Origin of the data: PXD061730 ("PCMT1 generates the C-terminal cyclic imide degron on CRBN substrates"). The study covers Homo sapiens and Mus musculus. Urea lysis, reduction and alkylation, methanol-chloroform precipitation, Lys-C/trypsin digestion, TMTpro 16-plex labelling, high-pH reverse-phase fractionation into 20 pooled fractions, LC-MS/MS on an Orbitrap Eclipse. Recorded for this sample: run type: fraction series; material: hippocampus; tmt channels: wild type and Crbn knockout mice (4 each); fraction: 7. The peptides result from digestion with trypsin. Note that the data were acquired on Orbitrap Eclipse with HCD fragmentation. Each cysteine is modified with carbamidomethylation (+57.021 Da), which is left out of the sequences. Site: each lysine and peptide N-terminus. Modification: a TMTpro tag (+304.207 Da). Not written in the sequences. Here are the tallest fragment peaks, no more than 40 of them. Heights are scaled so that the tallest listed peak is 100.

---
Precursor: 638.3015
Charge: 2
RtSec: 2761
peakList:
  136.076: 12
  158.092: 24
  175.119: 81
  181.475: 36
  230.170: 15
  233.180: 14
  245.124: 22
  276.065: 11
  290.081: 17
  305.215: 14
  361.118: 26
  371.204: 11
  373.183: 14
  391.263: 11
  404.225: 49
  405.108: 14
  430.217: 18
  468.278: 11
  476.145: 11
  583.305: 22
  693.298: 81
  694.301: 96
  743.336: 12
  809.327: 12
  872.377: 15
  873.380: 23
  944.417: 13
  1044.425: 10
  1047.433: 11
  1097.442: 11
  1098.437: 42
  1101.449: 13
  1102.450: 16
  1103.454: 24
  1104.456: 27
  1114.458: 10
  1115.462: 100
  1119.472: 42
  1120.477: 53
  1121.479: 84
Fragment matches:
imm. Y	136.08
y1-NH3	158.09
y1	175.12
y2-NH3	245.12
tag ion	305.22
int(CEA)	361.12
y4	404.23
int(DCE)	405.11
b1	468.28
int(DCEA)	476.15
b2	583.31
y6	693.30
b3	743.34
b4	872.38
Interpretation: YDCEAASR (0.99)
Elemental formula: C46[13C]7H83N13[15N]2O19S; Error: -0.1 ppm; Explained intensity: 35%; Bond coverage: 5 of 7; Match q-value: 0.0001; Stretches of unproven order: A5-S7